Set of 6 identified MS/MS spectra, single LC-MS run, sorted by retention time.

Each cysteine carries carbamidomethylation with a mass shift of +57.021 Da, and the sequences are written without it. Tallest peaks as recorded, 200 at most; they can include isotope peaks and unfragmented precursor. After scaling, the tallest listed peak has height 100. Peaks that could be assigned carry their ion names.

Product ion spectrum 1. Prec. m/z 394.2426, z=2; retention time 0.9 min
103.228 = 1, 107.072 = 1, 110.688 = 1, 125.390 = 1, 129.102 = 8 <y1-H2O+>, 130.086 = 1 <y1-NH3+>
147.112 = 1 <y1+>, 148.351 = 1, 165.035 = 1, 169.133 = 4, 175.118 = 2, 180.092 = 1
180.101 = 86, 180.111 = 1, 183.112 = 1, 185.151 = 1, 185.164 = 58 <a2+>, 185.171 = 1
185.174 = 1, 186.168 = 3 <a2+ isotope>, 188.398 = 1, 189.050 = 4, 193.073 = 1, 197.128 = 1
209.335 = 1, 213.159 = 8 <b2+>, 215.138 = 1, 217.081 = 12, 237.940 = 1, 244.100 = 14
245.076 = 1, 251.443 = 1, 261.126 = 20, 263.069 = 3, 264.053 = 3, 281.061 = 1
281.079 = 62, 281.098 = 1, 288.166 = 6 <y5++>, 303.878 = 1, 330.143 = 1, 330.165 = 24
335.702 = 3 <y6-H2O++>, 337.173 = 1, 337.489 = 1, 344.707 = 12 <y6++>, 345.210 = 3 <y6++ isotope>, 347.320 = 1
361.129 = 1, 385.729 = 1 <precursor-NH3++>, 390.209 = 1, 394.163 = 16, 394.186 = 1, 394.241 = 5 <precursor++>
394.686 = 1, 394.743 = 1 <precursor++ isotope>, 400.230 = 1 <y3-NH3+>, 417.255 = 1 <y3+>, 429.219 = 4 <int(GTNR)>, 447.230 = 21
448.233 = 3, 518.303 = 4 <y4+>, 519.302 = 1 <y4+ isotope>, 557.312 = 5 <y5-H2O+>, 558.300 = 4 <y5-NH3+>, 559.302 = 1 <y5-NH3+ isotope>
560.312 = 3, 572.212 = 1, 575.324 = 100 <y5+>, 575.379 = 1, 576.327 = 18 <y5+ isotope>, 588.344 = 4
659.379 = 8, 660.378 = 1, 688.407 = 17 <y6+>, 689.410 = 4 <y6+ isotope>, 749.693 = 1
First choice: VIGTNRK - 98%
Modifications: none | Calculated mass: 786.4712 Da | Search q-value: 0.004

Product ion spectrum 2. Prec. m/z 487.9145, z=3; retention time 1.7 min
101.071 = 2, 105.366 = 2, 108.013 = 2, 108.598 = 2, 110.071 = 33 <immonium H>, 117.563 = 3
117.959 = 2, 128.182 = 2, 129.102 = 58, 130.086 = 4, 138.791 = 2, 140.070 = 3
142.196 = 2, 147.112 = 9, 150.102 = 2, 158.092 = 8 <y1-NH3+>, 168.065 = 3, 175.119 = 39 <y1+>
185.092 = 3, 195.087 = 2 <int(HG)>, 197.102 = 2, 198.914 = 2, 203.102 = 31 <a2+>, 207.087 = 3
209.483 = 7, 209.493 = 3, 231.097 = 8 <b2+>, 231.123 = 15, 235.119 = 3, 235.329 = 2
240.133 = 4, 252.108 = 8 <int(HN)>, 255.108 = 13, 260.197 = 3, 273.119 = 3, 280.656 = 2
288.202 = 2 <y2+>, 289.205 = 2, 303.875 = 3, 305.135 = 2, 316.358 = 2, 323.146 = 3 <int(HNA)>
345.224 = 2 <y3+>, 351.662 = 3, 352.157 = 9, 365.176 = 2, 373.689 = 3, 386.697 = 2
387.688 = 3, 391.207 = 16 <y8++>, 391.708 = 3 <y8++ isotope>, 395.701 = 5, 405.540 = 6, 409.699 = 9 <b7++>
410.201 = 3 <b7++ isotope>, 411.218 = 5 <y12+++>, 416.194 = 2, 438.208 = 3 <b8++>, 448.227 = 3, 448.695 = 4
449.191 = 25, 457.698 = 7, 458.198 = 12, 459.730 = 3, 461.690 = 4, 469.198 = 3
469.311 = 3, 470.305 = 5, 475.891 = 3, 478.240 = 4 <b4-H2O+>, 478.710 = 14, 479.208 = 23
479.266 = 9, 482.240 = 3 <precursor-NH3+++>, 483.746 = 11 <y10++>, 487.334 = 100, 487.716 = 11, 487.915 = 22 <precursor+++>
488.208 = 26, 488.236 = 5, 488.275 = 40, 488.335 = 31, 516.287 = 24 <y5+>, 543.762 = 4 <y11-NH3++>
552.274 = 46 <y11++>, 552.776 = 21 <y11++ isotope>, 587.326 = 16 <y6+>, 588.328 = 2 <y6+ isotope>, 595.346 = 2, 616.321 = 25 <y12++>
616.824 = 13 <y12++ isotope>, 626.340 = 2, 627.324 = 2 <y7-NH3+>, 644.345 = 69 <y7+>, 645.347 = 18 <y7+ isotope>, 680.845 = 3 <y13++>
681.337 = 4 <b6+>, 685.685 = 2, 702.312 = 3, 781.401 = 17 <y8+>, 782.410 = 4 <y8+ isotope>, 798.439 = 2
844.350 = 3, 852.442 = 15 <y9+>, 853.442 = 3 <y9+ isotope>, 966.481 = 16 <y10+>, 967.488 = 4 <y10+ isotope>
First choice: TEKHNAHGAGNGLR - 99%
Modifications: none | Calculated mass: 1460.7233 Da | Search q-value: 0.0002

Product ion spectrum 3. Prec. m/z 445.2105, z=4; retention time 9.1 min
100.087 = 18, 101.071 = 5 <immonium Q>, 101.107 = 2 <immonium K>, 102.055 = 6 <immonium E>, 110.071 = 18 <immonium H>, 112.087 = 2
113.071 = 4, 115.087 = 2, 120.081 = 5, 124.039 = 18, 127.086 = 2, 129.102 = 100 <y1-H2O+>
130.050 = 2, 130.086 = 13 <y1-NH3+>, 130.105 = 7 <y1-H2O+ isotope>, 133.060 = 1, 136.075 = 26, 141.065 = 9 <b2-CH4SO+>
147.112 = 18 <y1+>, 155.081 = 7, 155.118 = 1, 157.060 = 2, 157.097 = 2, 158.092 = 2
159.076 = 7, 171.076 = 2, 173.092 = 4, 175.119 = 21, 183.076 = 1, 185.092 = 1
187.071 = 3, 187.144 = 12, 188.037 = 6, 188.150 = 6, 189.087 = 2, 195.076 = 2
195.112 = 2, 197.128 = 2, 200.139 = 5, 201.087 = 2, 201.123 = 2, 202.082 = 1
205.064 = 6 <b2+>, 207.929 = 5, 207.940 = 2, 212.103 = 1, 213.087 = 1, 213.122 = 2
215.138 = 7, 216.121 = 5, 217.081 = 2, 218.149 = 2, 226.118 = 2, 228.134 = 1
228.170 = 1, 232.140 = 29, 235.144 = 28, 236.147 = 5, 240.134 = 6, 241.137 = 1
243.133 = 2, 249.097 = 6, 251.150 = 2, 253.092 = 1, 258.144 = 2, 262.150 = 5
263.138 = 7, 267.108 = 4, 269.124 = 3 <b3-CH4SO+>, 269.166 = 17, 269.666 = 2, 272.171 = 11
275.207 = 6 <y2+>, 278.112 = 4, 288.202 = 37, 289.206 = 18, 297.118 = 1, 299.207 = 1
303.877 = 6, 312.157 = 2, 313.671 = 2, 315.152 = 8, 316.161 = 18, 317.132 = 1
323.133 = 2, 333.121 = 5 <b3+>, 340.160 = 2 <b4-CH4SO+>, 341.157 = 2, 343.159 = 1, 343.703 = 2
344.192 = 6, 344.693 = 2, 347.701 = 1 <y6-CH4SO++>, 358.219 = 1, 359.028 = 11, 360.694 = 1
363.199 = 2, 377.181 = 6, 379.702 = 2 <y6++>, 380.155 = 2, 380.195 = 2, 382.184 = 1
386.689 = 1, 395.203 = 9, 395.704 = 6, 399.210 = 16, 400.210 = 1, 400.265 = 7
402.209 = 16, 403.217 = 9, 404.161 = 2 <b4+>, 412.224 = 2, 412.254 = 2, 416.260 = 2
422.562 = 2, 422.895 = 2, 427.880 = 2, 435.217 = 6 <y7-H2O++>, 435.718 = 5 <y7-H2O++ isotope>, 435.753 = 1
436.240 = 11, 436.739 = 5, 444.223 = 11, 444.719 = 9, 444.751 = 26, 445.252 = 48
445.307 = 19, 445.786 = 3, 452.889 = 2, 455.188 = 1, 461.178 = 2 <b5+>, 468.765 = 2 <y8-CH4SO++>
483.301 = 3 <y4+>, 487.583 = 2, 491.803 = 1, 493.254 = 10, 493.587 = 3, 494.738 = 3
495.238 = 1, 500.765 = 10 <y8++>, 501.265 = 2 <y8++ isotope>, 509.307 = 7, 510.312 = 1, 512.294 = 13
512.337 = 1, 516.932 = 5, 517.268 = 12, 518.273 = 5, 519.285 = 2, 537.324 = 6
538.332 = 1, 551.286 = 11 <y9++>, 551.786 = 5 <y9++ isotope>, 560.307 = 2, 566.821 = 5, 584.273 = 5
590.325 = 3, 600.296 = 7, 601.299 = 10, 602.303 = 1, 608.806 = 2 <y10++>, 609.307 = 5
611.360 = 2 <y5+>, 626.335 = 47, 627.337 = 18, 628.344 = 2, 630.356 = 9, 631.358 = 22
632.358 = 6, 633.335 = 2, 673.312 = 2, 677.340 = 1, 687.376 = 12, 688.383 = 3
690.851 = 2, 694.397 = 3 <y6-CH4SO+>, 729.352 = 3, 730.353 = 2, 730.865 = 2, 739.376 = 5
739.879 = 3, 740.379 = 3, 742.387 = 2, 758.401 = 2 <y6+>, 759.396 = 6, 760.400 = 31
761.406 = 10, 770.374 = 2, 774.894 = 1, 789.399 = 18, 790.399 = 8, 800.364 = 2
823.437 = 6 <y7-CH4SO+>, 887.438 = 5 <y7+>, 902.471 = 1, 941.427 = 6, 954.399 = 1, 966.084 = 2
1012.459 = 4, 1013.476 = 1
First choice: GM[+15.9949]QAGTDTLEM[+15.9949]QHAKK - 90%
Modifications: oxidation on M2 and oxidation on M11 | Calculated mass: 1776.8135 Da | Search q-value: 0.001
Likely co-fragmented peptide: VYNIHSR (2+, m/z 444.74): y1+ 175.119, y2+ 262.150, b2+ 263.138, b3+ 377.181, y3+ 399.210, y4+ 512.294, y5+ 626.335, y6+ 789.399

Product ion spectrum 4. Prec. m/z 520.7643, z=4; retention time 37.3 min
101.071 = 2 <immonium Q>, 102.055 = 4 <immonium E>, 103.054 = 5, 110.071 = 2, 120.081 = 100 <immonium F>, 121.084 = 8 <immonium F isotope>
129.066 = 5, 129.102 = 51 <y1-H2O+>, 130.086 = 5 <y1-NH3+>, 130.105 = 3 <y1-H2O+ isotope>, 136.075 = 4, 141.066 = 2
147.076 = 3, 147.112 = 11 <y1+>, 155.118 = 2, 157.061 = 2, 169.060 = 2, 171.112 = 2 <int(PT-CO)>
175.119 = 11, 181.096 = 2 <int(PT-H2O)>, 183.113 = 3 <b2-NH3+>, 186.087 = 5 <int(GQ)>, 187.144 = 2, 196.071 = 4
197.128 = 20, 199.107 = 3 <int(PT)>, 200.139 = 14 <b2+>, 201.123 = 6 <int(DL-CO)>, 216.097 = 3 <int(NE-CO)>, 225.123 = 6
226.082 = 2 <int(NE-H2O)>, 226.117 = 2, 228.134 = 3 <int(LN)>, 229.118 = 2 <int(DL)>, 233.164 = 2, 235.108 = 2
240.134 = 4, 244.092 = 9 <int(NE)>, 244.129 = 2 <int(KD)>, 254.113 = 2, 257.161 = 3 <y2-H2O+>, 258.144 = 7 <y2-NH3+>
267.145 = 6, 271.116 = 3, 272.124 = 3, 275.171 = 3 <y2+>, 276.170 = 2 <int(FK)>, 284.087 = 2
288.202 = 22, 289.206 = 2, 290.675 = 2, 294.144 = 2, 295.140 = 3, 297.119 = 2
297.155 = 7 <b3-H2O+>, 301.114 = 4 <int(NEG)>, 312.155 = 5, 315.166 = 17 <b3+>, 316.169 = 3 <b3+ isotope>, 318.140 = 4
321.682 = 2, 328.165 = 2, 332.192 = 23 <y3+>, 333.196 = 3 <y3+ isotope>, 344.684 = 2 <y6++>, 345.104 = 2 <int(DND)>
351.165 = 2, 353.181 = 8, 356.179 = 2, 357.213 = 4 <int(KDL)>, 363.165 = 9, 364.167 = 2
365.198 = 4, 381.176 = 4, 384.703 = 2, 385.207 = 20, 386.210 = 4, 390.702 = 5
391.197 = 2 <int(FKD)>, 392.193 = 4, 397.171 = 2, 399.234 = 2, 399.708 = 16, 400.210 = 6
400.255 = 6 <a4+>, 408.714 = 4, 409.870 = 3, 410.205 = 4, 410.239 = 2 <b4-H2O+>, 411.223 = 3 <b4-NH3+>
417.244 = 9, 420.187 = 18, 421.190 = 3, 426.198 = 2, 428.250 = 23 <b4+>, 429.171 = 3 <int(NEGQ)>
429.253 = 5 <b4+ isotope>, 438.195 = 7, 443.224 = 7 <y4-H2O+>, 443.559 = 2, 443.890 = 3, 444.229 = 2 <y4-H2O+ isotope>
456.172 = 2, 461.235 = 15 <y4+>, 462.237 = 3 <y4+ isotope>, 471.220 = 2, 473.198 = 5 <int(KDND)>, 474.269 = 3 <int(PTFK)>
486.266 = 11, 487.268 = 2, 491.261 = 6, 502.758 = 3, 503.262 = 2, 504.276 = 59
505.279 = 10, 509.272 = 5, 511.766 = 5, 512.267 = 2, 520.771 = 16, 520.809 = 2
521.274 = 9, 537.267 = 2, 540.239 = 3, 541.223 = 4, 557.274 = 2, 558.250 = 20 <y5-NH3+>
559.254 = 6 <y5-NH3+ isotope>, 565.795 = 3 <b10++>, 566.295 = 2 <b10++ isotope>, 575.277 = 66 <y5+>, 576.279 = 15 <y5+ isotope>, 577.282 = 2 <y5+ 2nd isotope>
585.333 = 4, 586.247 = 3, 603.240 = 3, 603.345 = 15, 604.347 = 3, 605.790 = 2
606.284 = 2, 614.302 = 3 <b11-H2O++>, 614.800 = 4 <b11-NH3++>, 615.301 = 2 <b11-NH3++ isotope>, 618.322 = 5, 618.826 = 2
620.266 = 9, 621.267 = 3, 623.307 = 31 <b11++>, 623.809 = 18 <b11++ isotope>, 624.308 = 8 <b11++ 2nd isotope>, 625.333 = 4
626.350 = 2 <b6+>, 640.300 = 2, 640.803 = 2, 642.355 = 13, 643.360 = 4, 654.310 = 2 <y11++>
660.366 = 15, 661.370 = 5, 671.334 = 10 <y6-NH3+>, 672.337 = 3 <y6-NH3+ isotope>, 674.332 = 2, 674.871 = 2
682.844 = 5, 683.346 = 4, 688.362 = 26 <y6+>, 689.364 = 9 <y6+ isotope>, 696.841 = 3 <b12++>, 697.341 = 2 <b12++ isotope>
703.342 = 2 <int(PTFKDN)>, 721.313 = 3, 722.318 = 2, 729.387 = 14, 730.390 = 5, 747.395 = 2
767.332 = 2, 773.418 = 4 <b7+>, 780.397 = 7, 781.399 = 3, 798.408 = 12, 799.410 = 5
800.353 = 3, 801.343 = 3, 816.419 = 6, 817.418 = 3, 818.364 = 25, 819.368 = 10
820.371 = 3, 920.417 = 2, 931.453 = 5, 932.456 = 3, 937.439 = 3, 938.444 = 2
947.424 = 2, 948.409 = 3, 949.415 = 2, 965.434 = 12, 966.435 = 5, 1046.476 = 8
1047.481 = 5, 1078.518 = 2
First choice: AKDLPTFKDNDFLNEGQK - 99%
Modifications: none | Calculated mass: 2079.0273 Da | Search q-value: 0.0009

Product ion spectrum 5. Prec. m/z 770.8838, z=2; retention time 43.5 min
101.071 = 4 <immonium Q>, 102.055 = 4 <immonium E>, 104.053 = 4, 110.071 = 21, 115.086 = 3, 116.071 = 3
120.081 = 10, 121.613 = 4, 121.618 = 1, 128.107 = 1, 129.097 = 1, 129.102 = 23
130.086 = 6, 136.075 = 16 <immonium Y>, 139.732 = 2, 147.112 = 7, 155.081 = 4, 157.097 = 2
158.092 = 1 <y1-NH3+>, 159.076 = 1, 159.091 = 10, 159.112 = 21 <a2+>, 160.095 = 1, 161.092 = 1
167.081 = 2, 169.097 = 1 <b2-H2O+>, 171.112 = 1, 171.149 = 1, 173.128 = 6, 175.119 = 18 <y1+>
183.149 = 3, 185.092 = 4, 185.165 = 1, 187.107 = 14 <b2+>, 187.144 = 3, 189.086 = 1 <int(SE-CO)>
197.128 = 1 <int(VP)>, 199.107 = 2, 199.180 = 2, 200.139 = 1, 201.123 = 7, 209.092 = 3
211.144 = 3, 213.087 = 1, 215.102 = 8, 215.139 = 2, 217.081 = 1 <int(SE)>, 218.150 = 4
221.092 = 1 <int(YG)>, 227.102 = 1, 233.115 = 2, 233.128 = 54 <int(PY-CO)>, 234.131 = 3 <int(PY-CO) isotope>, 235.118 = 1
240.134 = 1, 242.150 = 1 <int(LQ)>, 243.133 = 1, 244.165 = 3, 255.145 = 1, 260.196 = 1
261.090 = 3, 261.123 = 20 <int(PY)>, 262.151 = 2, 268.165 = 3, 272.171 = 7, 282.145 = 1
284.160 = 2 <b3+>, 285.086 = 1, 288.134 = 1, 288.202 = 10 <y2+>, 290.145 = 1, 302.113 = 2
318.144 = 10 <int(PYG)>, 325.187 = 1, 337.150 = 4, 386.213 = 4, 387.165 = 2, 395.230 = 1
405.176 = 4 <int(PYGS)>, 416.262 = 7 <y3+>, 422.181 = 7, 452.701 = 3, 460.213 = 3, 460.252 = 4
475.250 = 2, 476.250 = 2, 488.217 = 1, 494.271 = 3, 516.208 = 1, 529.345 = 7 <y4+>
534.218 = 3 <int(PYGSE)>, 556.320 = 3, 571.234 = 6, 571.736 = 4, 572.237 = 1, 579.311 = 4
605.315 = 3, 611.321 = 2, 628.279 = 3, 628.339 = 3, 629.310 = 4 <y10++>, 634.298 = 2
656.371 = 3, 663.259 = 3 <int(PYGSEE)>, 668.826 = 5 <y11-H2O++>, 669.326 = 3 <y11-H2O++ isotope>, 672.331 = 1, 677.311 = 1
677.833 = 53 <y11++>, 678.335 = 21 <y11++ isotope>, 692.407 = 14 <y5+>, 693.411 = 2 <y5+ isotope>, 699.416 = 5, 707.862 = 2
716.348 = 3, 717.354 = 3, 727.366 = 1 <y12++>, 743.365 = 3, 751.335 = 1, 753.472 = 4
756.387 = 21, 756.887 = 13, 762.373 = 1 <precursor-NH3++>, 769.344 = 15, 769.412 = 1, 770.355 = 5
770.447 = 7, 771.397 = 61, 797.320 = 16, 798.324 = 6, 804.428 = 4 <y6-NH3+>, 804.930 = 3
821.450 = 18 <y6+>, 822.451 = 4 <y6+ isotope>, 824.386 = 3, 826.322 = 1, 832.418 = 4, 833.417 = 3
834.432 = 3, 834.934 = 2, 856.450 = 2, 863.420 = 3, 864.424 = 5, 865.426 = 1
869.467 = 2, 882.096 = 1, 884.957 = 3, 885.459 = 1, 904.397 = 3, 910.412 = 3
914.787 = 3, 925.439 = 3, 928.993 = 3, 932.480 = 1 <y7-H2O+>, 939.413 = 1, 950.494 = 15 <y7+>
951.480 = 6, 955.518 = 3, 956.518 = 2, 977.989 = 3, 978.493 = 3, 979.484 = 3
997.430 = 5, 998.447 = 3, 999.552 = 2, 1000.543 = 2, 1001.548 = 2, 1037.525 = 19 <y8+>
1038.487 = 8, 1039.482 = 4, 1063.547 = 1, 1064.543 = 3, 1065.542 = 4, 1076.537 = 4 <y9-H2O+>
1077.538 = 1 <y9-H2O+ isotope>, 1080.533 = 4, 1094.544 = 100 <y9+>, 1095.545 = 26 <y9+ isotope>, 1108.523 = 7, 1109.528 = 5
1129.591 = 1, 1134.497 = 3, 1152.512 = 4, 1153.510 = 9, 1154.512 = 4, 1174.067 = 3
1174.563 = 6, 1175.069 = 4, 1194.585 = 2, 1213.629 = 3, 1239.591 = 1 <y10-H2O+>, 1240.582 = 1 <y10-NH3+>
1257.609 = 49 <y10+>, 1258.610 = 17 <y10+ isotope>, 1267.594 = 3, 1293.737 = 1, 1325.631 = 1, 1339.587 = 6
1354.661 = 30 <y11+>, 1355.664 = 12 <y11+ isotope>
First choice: SVPYGSEEYLQLR - 99%
Modifications: none | Calculated mass: 1539.7569 Da | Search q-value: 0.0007

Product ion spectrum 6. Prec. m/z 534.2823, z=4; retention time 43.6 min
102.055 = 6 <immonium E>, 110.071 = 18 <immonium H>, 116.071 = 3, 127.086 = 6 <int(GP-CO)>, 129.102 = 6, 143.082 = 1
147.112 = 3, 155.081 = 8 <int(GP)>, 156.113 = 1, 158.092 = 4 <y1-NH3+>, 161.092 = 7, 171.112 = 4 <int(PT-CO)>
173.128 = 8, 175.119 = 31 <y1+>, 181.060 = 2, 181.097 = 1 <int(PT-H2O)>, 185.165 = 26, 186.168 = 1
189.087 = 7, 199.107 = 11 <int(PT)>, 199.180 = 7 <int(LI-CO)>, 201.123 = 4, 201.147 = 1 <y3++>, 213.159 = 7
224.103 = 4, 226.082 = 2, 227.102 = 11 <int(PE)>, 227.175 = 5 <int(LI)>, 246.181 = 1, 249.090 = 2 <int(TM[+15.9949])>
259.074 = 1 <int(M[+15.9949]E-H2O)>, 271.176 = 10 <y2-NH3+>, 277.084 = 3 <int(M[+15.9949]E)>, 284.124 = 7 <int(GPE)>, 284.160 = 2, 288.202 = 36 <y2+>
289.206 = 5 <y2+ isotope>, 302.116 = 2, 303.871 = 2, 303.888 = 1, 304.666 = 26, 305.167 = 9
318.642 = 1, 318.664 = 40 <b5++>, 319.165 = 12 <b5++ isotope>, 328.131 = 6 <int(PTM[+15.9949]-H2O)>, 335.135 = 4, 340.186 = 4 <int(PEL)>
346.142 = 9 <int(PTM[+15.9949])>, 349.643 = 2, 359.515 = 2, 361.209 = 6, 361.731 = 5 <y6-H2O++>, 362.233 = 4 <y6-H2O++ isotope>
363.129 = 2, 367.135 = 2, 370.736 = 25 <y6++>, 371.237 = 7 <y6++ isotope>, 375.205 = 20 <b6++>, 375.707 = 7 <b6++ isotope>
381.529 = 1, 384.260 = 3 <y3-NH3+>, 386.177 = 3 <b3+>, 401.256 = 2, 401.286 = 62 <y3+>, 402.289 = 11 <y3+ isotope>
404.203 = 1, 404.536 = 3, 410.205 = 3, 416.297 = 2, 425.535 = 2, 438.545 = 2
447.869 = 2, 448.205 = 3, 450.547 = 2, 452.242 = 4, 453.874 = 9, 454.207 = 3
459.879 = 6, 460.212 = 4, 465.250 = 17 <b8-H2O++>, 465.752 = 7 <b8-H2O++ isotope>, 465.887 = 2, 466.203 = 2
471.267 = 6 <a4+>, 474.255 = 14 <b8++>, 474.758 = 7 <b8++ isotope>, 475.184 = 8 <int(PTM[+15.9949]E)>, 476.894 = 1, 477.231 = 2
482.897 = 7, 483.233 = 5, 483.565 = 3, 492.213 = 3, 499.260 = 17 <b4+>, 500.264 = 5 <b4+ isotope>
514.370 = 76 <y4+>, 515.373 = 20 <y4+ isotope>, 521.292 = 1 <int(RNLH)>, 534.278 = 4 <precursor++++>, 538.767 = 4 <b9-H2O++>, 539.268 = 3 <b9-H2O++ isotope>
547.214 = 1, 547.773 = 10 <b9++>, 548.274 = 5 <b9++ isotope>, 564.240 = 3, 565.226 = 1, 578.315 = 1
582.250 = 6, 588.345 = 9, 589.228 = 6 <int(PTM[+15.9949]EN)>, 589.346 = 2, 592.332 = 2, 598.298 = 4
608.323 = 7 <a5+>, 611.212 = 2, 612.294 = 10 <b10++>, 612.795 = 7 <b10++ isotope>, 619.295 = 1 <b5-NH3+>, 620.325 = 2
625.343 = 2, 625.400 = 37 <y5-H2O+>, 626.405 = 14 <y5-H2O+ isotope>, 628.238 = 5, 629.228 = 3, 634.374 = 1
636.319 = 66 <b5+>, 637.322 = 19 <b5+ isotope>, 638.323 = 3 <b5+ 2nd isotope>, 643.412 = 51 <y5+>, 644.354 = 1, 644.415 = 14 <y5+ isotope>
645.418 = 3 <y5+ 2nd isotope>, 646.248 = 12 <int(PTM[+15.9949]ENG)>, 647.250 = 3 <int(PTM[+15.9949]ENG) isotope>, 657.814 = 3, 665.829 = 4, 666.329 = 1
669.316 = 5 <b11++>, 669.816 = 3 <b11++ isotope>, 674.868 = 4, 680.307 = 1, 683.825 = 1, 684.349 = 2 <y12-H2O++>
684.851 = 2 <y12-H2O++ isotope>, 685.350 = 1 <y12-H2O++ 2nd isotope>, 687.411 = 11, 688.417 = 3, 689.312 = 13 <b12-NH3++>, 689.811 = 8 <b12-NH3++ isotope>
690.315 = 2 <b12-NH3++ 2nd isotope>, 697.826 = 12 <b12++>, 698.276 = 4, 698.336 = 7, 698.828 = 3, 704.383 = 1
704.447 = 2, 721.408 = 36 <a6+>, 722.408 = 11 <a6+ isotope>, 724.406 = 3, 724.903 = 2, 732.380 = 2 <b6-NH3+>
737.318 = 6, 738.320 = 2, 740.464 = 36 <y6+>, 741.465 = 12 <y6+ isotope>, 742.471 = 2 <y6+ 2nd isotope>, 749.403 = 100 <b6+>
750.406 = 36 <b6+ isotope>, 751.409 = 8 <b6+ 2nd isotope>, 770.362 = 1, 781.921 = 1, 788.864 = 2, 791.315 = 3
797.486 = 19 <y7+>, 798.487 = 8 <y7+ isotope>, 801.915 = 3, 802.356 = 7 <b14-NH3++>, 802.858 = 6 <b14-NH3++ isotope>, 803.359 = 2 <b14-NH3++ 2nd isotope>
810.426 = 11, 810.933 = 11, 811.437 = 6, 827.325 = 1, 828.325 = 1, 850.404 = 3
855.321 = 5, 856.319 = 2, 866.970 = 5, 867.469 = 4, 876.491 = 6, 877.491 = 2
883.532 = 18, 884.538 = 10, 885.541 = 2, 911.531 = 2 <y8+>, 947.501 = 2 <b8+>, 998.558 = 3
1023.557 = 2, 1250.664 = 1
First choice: DRNLHIPTM[+15.9949]ENGPELILR - 99%
Modifications: oxidation on M9 | Calculated mass: 2133.1001 Da | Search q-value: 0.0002
Likely co-fragmented peptide: LVTSIGDVVNHDPVVGDRLK (4+, m/z 534.05): y1+ 147.112, b2+ 213.159, y3+ 416.297, y5+ 588.345, y6+ 687.411, y8+ 883.532, y9+ 998.558

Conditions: Organism of origin: Homo sapiens. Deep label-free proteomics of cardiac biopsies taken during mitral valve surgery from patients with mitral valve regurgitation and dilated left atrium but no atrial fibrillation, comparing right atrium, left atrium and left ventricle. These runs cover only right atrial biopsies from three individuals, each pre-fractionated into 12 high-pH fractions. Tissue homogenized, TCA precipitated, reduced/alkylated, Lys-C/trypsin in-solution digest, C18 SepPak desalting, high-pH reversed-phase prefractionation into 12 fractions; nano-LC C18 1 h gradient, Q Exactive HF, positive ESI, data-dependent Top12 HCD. Experimental condition: material: right atrium biopsy; clinical group: mitral valve regurgitation; fraction: 11. The digest was prepared with trypsin. MS/MS fragmentation: HCD.